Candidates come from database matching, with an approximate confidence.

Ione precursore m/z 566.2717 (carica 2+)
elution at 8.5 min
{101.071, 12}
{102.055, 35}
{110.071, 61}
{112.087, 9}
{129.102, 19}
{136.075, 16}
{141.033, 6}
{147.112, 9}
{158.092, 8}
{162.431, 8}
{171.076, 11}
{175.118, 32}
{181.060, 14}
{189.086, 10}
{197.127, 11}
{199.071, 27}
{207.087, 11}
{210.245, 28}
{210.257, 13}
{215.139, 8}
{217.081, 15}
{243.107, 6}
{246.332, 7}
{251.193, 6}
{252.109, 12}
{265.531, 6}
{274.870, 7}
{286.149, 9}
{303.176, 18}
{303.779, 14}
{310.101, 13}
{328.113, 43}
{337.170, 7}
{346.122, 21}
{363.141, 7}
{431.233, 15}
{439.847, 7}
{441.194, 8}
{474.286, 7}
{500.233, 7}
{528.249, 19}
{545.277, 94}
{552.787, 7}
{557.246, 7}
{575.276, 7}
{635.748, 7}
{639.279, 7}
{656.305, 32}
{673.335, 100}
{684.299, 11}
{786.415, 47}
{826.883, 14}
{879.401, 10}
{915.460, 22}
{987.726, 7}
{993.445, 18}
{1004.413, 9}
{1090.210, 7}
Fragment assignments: 175.118 [y1+] | 303.176 [y2+] | 431.233 [y3+] | 545.277 [y4+] | 673.335 [y5+] | 337.170 [y5++] | 786.415 [y6+] | 915.460 [y7+] | 217.081 [b2+] | 346.122 [b3+] | 158.092 [y1-NH3+] | 286.149 [y2-NH3+] | 528.249 [y4-NH3+] | 656.305 [y5-NH3+] | 199.071 [b2-H2O+] | 328.113 [b3-H2O+] | 441.194 [b4-H2O+] | 102.055 [a1+] | 189.086 [a2+] | 243.107 [internal QN] | 101.071 [imm Q] | 112.087 [imm R-NH3]
Proposed peptide: ESEIQNQQR 0.99
Precursor mass error: -2.4 ppm
Intensity explained: 58%
Neutral mass: 1130.529 Da
Order taken from the database: E1-S2

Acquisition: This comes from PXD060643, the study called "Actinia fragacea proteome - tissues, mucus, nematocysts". Organism: Actinia fragacea. Digestion enzyme: trypsin. The peptide ions were fragmented by HCD; the mass spectrometer was Q Exactive HF.